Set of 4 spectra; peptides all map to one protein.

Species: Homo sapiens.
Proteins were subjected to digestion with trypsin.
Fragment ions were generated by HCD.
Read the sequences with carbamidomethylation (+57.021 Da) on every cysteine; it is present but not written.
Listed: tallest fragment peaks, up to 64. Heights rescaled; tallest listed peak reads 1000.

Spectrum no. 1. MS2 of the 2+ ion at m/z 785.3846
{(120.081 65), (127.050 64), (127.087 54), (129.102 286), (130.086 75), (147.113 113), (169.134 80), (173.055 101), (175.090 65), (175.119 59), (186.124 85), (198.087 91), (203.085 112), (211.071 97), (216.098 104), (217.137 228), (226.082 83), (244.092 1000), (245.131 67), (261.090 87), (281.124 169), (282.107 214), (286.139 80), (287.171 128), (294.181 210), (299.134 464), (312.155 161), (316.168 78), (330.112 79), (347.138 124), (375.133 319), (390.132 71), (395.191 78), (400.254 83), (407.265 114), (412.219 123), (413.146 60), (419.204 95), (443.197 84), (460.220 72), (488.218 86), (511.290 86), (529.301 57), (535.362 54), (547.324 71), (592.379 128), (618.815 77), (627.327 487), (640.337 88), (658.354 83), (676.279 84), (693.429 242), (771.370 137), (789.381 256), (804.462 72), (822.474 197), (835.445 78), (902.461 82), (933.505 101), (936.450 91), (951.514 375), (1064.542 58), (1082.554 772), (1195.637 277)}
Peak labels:
120.08: F immonium
129.10: y1-18
130.09: y1-17
147.11: y1
173.06: b2
175.09: AM-28 internal
186.12: GK internal
203.09: AM internal
216.10: a3
217.14: MI-28 internal
226.08: b3-18
244.09: b3
245.13: MI internal
261.09: ME internal
287.17: TGK internal
294.18: y2
316.17: AMI internal
347.14: a4
375.13: b4
390.13: MEE internal
400.25: TGKI internal
407.27: y3
460.22: a5
488.22: b5
535.36: y4
592.38: y5
693.43: y6
804.46: y7-18
822.47: y7
933.51: y8-18
951.51: y8
1064.54: y9-18
1082.55: y9
1195.64: y10
Putative IDs:
1) GDAMIMEETGKIFK (very high, 99%)

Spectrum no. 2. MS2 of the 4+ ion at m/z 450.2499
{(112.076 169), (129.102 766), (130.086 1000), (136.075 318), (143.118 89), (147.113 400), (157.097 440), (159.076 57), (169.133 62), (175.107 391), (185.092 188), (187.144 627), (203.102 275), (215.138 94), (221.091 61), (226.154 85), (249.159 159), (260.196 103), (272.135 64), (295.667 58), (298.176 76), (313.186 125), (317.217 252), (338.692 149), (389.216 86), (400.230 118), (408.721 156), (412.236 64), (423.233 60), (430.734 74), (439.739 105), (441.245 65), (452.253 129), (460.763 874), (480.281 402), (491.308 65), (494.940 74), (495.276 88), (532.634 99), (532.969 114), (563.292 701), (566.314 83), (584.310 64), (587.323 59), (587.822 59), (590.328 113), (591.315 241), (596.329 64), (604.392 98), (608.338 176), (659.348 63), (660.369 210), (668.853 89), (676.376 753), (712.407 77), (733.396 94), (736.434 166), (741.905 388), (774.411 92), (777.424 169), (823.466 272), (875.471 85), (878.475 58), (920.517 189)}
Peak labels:
129.10: y1-18
130.09: y1-17
136.08: Y immonium
147.11: y1
175.11: a2
185.09: b2-18
187.14: TI-28 internal
203.10: b2
215.14: TI internal
221.09: YG internal
260.20: y2
272.14: RD internal
298.18: b3-18
313.19: PSK internal
317.22: y3
400.23: KRD internal
412.24: y7^2
430.73: b7-18^2
439.74: b7^2
441.25: PSKQ internal
452.25: y8-17^2
460.76: y8^2
480.28: y4
494.94: y12^3
495.28: y12^3 13C
532.63: y13^3
532.97: y13^3 13C
563.29: YKRD internal
566.31: y14^3
591.32: y5-17
596.33: y10^2
608.34: y5
660.37: y11^2
733.40: y12-17^2
736.43: y6
741.91: y12^2
823.47: y7
878.48: b7
920.52: y8
Putative IDs:
1) TTIYKRDPSKQYGLK (very high, 99%)

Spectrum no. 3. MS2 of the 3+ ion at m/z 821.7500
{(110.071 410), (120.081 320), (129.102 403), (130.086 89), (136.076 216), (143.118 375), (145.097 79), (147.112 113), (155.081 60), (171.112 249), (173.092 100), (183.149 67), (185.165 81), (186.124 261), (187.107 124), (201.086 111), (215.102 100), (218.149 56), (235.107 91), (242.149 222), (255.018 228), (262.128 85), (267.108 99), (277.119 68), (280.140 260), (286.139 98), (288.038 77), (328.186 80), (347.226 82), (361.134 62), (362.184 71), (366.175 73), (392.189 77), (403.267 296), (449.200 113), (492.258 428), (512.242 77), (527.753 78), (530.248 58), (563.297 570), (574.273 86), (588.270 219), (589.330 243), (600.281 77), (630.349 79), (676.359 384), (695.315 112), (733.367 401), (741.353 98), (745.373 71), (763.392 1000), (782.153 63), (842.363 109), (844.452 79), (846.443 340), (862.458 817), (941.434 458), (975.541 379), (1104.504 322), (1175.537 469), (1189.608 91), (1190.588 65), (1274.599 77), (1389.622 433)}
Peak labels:
110.07: H immonium
120.08: F immonium
129.10: y1-18
130.09: y1-17
136.08: Y immonium
143.12: AV-28 internal
147.11: y1
171.11: AV internal
173.09: a2
186.12: GK internal
187.11: VS internal
201.09: b2
215.10: VD internal
218.15: y2
235.11: YA internal
267.11: HE internal
277.12: EF internal
286.14: AVD internal
328.19: DVL internal
361.13: SSGE internal
366.18: EVH internal
403.27: y4
449.20: YAVD internal
588.27: b10^2
589.33: y6
676.36: y7
695.32: b12^2
745.37: y8-18
763.39: y8
842.36: b7
844.45: y9-18
862.46: y9
941.43: b8
975.54: y10
1104.50: b9
1175.54: b10
1274.60: b11
1389.62: b12
Putative IDs:
1) AEFEVHEVYAVDVLVSSGEGKAK (very high, 99%)

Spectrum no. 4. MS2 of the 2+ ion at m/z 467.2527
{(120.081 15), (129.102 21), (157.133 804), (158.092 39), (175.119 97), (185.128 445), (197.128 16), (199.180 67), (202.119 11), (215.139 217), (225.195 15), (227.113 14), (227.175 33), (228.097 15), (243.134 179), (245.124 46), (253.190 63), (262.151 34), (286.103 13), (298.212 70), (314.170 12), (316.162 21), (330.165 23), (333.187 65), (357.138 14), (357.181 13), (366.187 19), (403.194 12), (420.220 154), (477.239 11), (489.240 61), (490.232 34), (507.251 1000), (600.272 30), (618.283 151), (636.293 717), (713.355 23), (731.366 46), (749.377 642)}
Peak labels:
157.13: a2
158.09: y1-17
175.12: y1
185.13: b2
199.18: LL-28 internal
215.14: LQ(+0.98)-28 internal
227.18: LL internal
243.13: LQ(+0.98) internal
245.12: y2-17
262.15: y2
298.21: b3
316.16: y3-17
330.17: LQ(+0.98)S internal
333.19: y3
366.19: y7-18^2
403.19: y4-17
420.22: y4
489.24: y5-18
507.25: y5
618.28: y6-18
636.29: y6
731.37: y7-18
749.38: y7
Putative IDs:
1) ALLQ(+0.98)SSASR (very high, 99%)

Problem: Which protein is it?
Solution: Proliferation-associated protein 2G4 (PA2G4, Q9UQ80).

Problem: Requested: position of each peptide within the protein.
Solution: GDAMIMEETGKIFK (52-65), AEFEVHEVYAVDVLVSSGEGKAK (216-238), TTIYKRDPSKQYGLK (244-258), ALLQSSASR (356-364).

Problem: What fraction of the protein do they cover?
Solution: 15% of the sequence (61 out of 394 residues).